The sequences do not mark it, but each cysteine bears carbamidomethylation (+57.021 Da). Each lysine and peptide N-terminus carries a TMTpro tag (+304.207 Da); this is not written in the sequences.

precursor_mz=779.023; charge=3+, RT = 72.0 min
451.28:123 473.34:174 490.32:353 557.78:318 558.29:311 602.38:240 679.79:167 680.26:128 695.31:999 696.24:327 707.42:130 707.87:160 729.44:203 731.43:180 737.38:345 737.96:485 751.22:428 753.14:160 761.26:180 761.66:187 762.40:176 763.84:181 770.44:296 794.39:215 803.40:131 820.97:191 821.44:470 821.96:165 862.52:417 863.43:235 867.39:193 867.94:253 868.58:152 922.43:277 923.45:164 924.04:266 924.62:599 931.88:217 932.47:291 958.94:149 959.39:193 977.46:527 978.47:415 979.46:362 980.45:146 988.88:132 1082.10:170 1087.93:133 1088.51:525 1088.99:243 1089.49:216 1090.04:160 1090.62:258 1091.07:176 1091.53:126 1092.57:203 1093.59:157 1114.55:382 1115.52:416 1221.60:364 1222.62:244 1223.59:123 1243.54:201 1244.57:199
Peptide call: DCDVQGLEHDMEEINAR, probability 99%
PTMs: only the fixed ones
Calculated monoisotopic mass: 2334.0541 Da
Intensity explained: 44%
Backbone bonds with an ion: 10 of 16
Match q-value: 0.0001
Observed mass: 2334.047 Da
Annotated peaks: 695.31 is b3, 977.46 is y8, 862.52 is y7, 978.47 is y8+i, 1114.55 is y9, 1221.60 is b8, 737.38 is b10(2+), 696.24 is b3+i, 557.78 is y9(2+), 922.43 is b5, 1222.62 is b8+i, 602.38 is y5, 863.43 is y7+i, 931.88 is b13(2+), 794.39 is b4, 1092.57 is b7, 1243.54 is y10, 867.39 is b12(2+), 820.97 is y14(2+), 731.43 is y6, 473.34 is y4, 679.79 is b9(2+), 923.45 is b5+i, 1093.59 is b7+i, 707.42 is y12(2+)

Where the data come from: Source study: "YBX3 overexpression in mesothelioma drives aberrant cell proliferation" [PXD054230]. This one is from Homo sapiens. Conditions of this sample: material: cultured cells; mixed conditions: mesothelioma patient-derived cell lines 7T, 8T, 13T and healthy primary control cells. Proteins were digested with trypsin. For these measurements the instrument was Orbitrap Fusion Lumos and fragmentation was done by CID. Fragment m/z values are accurate only to about 0.5.